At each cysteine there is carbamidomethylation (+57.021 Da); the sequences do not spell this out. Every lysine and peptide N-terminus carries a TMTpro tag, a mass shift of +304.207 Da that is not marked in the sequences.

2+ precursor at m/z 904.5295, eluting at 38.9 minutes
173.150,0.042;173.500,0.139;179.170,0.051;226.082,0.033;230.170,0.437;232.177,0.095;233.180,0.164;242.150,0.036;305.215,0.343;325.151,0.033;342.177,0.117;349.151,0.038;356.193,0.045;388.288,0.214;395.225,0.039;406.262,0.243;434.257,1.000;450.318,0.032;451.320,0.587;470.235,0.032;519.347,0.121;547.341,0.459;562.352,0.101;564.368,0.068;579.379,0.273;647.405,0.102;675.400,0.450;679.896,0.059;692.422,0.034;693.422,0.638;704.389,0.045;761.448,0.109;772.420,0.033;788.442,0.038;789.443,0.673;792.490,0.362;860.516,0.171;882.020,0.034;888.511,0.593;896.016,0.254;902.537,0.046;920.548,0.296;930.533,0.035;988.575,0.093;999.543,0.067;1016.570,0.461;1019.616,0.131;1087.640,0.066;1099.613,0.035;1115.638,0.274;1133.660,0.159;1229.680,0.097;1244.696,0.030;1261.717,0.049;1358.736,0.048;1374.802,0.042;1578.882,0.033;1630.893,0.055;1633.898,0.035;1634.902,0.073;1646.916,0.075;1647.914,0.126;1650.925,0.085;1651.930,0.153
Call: ELQNVQVNQK (0.99)
Mods: only the fixed ones
Formula: C66[13C]14H136N18[15N]4O24
Error: -0.2 ppm
Explained intensity: 78%
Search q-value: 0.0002
Interpreted peaks:
mz,ion
451.320,y1
579.379,y2
693.422,y3
792.490,y4
920.548,y5
1019.616,y6
1133.660,y7
1261.717,y8
1374.802,y9
434.257,b1
547.341,b2
675.400,b3
789.443,b4
888.511,b5
1016.570,b6
1115.638,b7
1229.680,b8
562.352,y2-NH3
1244.696,y8-NH3
772.420,b4-NH3
999.543,b6-NH3
406.262,a1
519.347,a2
647.405,a3
761.448,a4
860.516,a5
988.575,a6
1087.640,a7
896.016,precursor-NH3++
242.150,internal LQ
342.177,internal QNV
356.193,internal LQN
470.235,internal QNVQ
305.215,whole tag

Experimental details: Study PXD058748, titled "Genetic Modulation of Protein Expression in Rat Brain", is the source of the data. Species: Rattus norvegicus. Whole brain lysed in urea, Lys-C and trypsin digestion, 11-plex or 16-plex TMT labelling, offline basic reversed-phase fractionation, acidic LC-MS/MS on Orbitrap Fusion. The sample: material: whole brain. Protease: trypsin. Recorded with HCD fragmentation (instrument: Orbitrap Fusion).